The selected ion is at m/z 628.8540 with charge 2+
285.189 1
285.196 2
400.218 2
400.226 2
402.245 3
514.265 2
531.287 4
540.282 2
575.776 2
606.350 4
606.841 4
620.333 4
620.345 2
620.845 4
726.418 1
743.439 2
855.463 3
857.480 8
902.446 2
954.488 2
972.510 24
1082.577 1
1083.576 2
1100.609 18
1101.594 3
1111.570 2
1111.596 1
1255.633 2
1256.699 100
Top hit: [+57.0215]-VKDNLVELNR
Est. probability: 70%
Alternatives: VK[+57.0215]DNLVELNR 10%
Same sequence; the site is what is uncertain.
Measured neutral mass: 1255.693 Da
Fragment assignments for the first candidate: 285.189 = b2; 400.218 = b3; 402.245 = y3; 514.265 = b4; 531.287 = y4; 620.333 = p-NH3++; 726.418 = b6; 743.439 = y6; 855.463 = b7; 857.480 = y7; 954.488 = y8-H2O; 972.510 = y8; 1082.577 = b9; 1083.576 = y9-NH3; 1100.609 = y9; 1256.699 = p

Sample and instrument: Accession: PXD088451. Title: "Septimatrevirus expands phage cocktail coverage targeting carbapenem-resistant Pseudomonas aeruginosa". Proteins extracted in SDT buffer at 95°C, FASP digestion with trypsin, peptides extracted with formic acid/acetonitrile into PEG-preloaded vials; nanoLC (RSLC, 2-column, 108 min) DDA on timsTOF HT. The protease here was trypsin. Instrument of acquisition: timsTOF HT.